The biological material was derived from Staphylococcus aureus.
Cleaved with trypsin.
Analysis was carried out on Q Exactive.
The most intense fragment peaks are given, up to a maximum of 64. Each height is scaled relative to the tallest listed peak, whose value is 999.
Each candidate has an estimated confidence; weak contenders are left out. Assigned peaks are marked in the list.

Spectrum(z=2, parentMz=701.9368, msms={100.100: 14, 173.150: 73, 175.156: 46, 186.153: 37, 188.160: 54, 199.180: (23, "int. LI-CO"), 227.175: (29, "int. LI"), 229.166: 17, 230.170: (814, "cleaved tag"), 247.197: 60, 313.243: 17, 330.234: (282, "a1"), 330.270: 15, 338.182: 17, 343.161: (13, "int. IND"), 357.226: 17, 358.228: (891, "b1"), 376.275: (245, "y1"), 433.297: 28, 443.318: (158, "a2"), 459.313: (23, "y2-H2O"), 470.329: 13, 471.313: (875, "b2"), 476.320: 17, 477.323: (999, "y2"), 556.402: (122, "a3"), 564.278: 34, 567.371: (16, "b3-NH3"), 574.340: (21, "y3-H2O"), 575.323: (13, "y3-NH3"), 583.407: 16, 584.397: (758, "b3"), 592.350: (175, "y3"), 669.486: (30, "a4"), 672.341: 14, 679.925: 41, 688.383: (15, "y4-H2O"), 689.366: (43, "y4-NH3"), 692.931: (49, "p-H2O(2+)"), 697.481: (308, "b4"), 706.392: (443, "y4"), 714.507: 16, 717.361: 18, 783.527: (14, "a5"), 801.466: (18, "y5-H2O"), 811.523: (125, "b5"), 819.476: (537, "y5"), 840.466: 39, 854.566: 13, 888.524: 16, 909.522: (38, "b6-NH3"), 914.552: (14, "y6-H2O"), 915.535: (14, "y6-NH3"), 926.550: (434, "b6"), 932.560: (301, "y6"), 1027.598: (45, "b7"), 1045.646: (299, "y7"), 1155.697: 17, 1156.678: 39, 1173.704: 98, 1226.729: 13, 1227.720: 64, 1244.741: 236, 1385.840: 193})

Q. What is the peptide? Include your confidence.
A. [TMT6plex]-QLIINDTK[TMT6plex] - 99%

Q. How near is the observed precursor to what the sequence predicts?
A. Calculated m/z: 701.9371; error: -0.5 ppm.